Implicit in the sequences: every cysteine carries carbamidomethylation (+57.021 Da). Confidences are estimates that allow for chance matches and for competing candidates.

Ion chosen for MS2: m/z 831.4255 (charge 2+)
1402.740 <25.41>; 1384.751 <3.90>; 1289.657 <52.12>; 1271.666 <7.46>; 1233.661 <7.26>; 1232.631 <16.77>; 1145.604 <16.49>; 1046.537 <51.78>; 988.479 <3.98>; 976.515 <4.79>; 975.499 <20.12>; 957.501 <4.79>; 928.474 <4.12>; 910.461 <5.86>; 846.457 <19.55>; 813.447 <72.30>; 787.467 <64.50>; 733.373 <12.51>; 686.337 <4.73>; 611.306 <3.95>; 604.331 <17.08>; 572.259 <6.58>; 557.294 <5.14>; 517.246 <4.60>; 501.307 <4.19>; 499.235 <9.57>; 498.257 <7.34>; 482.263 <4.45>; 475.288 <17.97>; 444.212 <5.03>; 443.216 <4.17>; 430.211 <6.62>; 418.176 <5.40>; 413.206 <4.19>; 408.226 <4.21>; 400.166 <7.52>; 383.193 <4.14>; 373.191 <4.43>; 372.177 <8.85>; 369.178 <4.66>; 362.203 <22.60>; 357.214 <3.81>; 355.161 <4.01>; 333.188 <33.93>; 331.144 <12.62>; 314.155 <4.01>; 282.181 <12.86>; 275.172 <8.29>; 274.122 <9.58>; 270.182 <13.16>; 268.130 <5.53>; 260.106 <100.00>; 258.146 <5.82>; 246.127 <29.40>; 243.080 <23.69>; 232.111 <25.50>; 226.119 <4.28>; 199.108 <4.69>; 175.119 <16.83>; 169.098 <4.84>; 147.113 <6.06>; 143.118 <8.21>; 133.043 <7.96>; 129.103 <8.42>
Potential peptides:
#1 VCIGSVAELEELSGAK (0.99)
Modifications: only the fixed ones
Chemical formula: C70H120N18O26S
Precursor mass error: +1.4 ppm
Intensity explained: 58%
Protein: Isoleucine--tRNA ligase, cytoplasmic (IARS1, P41252)
Species: Homo sapiens
Residues the ladder does not order: V1-C2, G14-A15
Fragment ions: y1 = 147.113, y3 = 275.172, y4 = 362.203, y5 = 475.288, y6 = 604.331, y7 = 733.373, y8 = 846.457, y9 = 975.499, y10 = 1046.537, y11 = 1145.604, y12 = 1232.631, y13 = 1289.657, y14 = 1402.740, b2 = 260.106, b3 = 373.191, b4 = 430.211, b5 = 517.246, y1-H2O = 129.103, y3-NH3 = 258.146, b5-H2O = 499.235, a2 = 232.111, int. CI-CO = 246.127, int. CI = 274.122, int. CIG = 331.144, int. IGSV = 357.214, int. ELE = 372.177, int. CIGS = 418.176, int. AELE = 443.216, Imm-C(cam) = 133.043

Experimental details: Derived from Homo sapiens. Experimental condition: clinical group: histologically normal; time: adult; material: monocytes; extract: basic reversed-phase peptide fractionation; method: basic reversed-phase fractionation, LTQ Orbitrap Elite; fraction: 11. These are HCD spectra.